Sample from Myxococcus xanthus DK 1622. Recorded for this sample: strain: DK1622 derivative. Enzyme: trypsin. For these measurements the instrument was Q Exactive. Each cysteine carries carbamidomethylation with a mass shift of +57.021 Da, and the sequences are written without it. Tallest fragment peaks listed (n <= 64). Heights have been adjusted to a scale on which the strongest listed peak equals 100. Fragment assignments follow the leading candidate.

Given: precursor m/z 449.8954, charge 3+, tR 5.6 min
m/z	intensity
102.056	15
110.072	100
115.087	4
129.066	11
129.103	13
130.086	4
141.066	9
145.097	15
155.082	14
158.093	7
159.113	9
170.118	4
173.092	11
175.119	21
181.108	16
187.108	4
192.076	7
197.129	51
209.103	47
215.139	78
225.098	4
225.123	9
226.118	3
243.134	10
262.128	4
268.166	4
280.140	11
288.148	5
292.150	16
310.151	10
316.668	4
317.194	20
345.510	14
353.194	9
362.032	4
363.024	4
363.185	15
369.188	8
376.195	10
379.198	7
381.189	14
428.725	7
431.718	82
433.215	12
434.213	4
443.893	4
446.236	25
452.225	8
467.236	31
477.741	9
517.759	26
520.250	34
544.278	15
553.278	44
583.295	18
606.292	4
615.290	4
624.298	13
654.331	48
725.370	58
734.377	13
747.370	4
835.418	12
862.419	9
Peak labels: imm H at 110.072, y8²⁺ at 431.718, a2 at 215.139, y7 at 725.370, y6 at 654.331, internal AH at 209.103, y11²⁺ at 553.278, y9²⁺ at 467.236, y10²⁺ at 517.759, y4 at 446.236, y1 at 175.119, y3 at 317.194, y5 at 583.295, y5²⁺ at 292.150, internal AH-CO at 181.108, y7²⁺ at 363.185, y11-H2O²⁺ at 544.278, a1 at 102.056, internal AT-CO at 145.097, internal ATAH at 381.189, internal AT-H2O at 155.082, y10³⁺ at 345.510, internal AT at 173.092, internal AHA at 280.140, internal TAH at 310.151, b2 at 243.134, b2-H2O at 225.123, y11³⁺ at 369.188, y1-NH3 at 158.093, p-H2O³⁺ at 443.893
Putative peptide: ELATAHAAHEAAR
Probability: 0.99
Modified residues: none | Monoisotopic mass: 1346.6691 Da | Explained intensity: 72% | Cleavages seen: 10 of 12 | Protein match: Sec-independent protein translocase protein TatC (tatC, Q1CZY2) | Protein positions: 278-290 | Residues the ladder does not order: E1-L2